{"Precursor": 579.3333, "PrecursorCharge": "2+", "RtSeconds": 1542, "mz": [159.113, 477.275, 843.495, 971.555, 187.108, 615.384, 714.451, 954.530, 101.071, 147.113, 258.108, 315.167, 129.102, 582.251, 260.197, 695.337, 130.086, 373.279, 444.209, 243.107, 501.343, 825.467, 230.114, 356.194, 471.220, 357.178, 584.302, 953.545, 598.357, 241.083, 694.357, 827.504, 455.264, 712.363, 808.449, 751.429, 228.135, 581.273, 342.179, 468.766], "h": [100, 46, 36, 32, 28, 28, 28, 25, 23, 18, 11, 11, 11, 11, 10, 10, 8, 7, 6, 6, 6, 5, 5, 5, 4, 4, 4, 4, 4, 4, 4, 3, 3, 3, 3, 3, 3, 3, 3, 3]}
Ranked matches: {"SVQEVNQLLK": "99%"}
Precursor mass error: +5.9 ppm; Share of listed intensity explained: 89%; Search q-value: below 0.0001; Protein match: Signal recognition particle protein (ffh, F0RF31)
Identified fragments:
- 101.071: imm. Q
- 129.102: y_1-H2O
- 130.086: y_1-NH3
- 147.113: y_1
- 159.113: a_2
- 187.108: b_2
- 228.135: int(VQ)
- 230.114: int(QE-CO)
- 243.107: int(NQ)
- 258.108: int(QE)
- 260.197: y_2
- 315.167: b_3
- 342.179: int(VNQ)
- 356.194: int(NQL)
- 357.178: int(VQE)
- 373.279: y_3
- 444.209: b_4
- 455.264: int(VNQL)
- 471.220: int(QEVN)
- 477.275: y_8-H2O^2+
- 501.343: y_4
- 598.357: y_5-NH3
- 615.384: y_5
- 714.451: y_6
- 843.495: y_7
- 953.545: y_8-H2O
- 954.530: y_8-NH3
- 971.555: y_8

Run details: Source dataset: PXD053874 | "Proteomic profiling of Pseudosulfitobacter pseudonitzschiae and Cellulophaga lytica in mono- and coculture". Organisms in this study: Cellulophaga lytica and Pseudosulfitobacter pseudonitzschiae. The sample: material: cells from agar colonies; medium: RMAR agar (1.2% agar). Protease for the digest: trypsin. Fragmentation by HCD; spectra measured on Orbitrap Exploris 480.